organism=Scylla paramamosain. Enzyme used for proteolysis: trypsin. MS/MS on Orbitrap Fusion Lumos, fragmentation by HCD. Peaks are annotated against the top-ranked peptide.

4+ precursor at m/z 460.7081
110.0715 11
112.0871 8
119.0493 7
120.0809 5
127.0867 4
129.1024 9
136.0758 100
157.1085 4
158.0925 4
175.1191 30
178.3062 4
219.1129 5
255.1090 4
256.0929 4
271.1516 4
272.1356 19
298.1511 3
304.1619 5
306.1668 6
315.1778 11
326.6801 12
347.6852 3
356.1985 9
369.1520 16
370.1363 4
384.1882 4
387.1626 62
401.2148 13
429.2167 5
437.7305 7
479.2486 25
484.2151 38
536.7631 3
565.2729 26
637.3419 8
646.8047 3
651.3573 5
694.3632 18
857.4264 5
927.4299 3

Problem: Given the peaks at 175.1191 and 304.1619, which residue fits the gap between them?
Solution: The observed gap, 129.0428, agrees with the residue mass of glutamate (E), 129.0426.

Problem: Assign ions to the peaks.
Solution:
175.1191 y1 +R
304.1619 y2 +E
401.2148 y3 +P
356.1985 y6^2 +GPR
437.7305 y7^2 +Y
272.1356 b2 +RD
387.1626 b3 +D
484.2151 b4 +P
157.1085 y1-H2O
158.0925 y1-NH3
384.1882 y3-NH3
637.3419 y5-NH3
694.3632 y6-NH3
347.6852 y6-NH3^2
857.4264 y7-NH3
429.2167 y7-NH3^2
255.1090 b2-NH3
369.1520 b3-H2O
370.1363 b3-NH3
112.0871 Imm-R-NH3
136.0758 Imm-Y

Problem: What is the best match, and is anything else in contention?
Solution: RDDPYGDM(+15.99)YGPRPER, 99%

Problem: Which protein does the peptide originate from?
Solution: RRM domain-containing protein (O3P69_016372, A0AAW0TDX0), residues 219 to 233.